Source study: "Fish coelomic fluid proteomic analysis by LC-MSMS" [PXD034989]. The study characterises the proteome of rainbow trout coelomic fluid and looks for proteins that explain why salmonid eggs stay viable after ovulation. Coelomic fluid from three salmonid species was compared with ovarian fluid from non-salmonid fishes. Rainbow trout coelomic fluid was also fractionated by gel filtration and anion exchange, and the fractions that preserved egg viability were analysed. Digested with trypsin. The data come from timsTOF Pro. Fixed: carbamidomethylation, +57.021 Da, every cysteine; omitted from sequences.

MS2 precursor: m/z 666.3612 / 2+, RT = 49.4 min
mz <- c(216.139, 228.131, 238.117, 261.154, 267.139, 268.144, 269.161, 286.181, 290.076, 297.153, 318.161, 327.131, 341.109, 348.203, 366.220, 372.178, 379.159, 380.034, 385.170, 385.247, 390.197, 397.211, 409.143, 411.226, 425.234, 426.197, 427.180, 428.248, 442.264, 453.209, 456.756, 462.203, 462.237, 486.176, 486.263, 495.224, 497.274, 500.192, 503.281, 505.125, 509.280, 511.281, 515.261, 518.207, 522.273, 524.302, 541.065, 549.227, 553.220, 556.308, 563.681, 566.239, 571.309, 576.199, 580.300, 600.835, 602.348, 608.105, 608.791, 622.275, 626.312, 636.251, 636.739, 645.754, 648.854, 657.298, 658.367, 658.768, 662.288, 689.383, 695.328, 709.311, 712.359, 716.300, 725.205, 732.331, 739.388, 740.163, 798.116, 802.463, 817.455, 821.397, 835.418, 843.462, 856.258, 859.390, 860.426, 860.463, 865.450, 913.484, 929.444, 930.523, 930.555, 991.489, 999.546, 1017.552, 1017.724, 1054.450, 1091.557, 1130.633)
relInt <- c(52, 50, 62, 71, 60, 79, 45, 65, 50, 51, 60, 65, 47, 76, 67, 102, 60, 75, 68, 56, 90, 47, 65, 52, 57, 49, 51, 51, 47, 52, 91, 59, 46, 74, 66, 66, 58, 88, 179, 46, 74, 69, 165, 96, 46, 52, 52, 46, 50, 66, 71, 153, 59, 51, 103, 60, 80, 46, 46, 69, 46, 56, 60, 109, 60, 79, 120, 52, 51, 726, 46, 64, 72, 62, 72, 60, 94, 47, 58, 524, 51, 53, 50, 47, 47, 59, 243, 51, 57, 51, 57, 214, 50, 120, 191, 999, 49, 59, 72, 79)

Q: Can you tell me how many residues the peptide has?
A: Residue count: 13.

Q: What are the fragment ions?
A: 261.154 is y3 +GGK | 390.197 is y4 +E | 503.281 is y5 +L | 602.348 is y6 +V | 689.383 is y7 +S | 802.463 is y8 +I | 930.523 is y9 +Q | 1017.552 is y10 +S | 509.280 is y10 2+ | 1130.633 is y11 +I | 456.756 is y9-H2O 2+ | 999.546 is y10-H2O | 297.153 is b3-H2O | 385.170 is b4-NH3 | 626.312 is b6-NH3 | 712.359 is b7-H2O | 428.248 is internal QISV | 442.264 is internal ISQI

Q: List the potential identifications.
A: NSISQISVLEGGK [very strong, 99%]

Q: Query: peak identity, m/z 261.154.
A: It is y3 at m/z 261.154: the last 3 residues (GGK), charge 1+.

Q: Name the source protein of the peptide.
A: Actin-related protein 2/3 complex subunit (LOC106563991, A0ABM3CIT6, Salmo salar), residues 333 to 345; number of other genes with the same peptide: 4.

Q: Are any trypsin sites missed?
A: Zero.

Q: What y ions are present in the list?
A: y3, y4, y5, y6, y7, y8, y9, y10 and y11.